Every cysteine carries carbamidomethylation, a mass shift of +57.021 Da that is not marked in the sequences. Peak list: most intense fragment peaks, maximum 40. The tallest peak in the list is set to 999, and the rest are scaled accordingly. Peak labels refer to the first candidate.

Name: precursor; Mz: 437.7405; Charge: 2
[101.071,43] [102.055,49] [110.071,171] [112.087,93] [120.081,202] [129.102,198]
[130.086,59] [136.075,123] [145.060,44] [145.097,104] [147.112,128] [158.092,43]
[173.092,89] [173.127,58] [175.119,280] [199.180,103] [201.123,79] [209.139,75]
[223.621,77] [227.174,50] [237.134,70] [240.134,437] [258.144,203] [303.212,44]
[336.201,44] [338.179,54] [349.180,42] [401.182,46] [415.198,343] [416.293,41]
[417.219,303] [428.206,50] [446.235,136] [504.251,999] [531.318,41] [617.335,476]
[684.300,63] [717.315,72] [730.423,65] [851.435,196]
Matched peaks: 175.119 = y1 +R, 417.219 = y4 +GGQ, 504.251 = y5 +S, 617.335 = y6 +L, 730.423 = y7 +L, 145.060 = b2 +GS, 258.144 = b3 +L, 158.092 = y1-NH3, 240.134 = b3-H2O, 173.127 = int SL-CO, 199.180 = int LL-CO, 201.123 = int SL, 227.174 = int LL, 101.071 = Q immonium, 112.087 = R-NH3 immonium
Leading candidate: GSLLSGGQR
Estimated confidence: high
Modified residues: none
Monoisotopic mass: 873.4668 Da
Precursor error: -0.4 ppm
Intensity explained: 57%
Neutral mass: 873.466 Da
Stretches of unproven order: G1-S2, G6-Q8

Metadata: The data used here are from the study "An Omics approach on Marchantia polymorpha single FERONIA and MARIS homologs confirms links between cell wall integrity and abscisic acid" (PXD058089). The sample material stems from Marchantia polymorpha. Thalli with rhizoids ground, urea/DTT extraction, chloroform-methanol precipitation, trypsin digest; pooled library SCX StageTip fractionation; EASY-nLC 1200 C18 nanoLC, Q Exactive Plus, data-dependent Top15 HCD. The sample: run type: fraction series; material: thallus with rhizoids; pooled conditions: Tak-1, Tak-2, Mpfer-1, Mpmri-1; extract: strong cation exchange fractionation; fraction: SCX fraction 7. Proteins were subjected to digestion with trypsin. Mass spectrometer: Q Exactive Plus. Fragmentation method: HCD.